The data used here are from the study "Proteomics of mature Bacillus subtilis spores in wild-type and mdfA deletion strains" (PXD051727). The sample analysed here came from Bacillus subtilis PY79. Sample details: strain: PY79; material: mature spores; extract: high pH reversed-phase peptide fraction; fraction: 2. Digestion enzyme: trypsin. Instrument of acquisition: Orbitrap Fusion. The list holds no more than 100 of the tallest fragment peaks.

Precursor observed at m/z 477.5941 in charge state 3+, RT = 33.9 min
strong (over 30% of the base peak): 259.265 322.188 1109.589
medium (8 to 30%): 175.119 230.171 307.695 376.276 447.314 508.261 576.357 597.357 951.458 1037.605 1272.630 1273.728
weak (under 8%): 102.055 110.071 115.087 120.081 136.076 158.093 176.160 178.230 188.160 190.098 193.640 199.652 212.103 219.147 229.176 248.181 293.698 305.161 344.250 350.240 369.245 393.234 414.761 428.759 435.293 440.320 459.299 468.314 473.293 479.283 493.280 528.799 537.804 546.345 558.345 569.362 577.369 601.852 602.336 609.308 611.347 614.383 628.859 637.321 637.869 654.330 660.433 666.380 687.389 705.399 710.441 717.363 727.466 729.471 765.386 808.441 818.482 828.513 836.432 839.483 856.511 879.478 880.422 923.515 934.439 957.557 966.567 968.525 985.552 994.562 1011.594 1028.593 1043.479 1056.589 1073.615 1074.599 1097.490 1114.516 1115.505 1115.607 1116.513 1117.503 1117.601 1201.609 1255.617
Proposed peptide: [+229.1629]-YDEK[+229.1629]DFR (90%)
Formula: C59[13C]8H101N13[15N]2O19
Precursor mass error: -0.2 ppm
Explained intensity: 30%
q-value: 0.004
Species: Bacillus subtilis
Neutral mass: 1429.760 Da
Order not shown by the fragments: E3-K4
Marked peaks: immonium E at 102.055; immonium F at 120.081; immonium Y at 136.076; y1-NH3 at 158.093; y1 at 175.119; intact tag at 230.171; y2-NH3 at 305.161; y2 at 322.188; b1 at 393.234; b2 at 508.261; int(DEK[+229.1629]) at 602.336; a3 at 609.308; int(DEK[+229.1629]D) at 717.363; y5 at 923.515; a4 at 966.567; b4 at 994.562; b5 at 1109.589
Further peaks fit a co-eluting peptide: [+229.1629]-RVEIEEAK[+229.1629] (3+, m/z 477.96): y1 at 376.276; y2 at 447.314; y3 at 576.357; b3 at 614.383; y4 at 705.399; b4 at 727.466; y5 at 818.482; b5 at 856.511; b6 at 985.552; b7 at 1056.589